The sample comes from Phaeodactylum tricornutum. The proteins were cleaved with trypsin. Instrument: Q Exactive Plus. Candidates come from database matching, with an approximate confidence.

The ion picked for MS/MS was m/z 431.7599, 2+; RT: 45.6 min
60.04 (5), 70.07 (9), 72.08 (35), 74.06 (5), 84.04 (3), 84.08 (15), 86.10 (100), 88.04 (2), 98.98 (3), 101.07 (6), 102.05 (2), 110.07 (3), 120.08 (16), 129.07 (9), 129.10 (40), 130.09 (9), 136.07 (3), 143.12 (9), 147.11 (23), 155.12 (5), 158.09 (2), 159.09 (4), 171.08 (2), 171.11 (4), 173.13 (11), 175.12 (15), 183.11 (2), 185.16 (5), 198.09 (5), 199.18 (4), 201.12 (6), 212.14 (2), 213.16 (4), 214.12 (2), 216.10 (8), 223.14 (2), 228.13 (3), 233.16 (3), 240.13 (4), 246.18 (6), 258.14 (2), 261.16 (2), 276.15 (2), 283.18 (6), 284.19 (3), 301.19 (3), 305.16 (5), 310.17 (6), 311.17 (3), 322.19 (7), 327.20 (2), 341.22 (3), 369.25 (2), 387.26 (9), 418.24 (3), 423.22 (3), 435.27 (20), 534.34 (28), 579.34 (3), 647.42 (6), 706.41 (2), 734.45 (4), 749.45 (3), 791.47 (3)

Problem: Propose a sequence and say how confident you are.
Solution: AGSLVLFR
Confidence in the match: 99%

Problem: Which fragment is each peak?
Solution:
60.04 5 imm S
70.07 9 unknown
72.08 35 imm V
74.06 5 unknown
84.04 3 unknown
84.08 15 unknown
86.10 100 imm L/I
88.04 2 unknown
98.98 3 unknown
101.07 6 a2
102.05 2 unknown
110.07 3 unknown
120.08 16 imm F
129.07 9 b2
129.10 40 unknown
130.09 9 unknown
136.07 3 unknown
143.12 9 unknown
147.11 23 unknown
155.12 5 unknown
158.09 2 y1-NH3
159.09 4 unknown
171.08 2 unknown
171.11 4 unknown
173.13 11 internal-SL-CO
175.12 15 y1
183.11 2 internal-SL-H2O
185.16 5 internal-LV-CO
198.09 5 b3-H2O
199.18 4 unknown
201.12 6 internal-SL
212.14 2 unknown
213.16 4 internal-LV
214.12 2 unknown
216.10 8 b3
223.14 2 unknown
228.13 3 unknown
233.16 3 internal-LF-CO
240.13 4 internal-GSL-H2O
246.18 6 unknown
258.14 2 internal-GSL
261.16 2 internal-LF
276.15 2 unknown
283.18 6 unknown
284.19 3 unknown
301.19 3 unknown
305.16 5 y2-NH3
310.17 6 unknown
311.17 3 b4-H2O
322.19 7 y2
327.20 2 unknown
341.22 3 unknown
369.25 2 unknown
387.26 9 unknown
418.24 3 y3-NH3
423.22 3 unknown
435.27 20 y3
534.34 28 y4
579.34 3 unknown
647.42 6 y5
706.41 2 unknown
734.45 4 y6
749.45 3 unknown
791.47 3 y7

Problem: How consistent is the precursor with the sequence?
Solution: That is an error of -2.3 ppm, since the calculated m/z is 431.7609.

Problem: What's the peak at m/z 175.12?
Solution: m/z 175.12 is labelled y1, which refers to the last residue (R), charge 1+.

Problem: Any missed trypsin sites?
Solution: No.

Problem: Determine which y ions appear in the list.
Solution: y1, y2, y3, y4, y5, y6 and y7.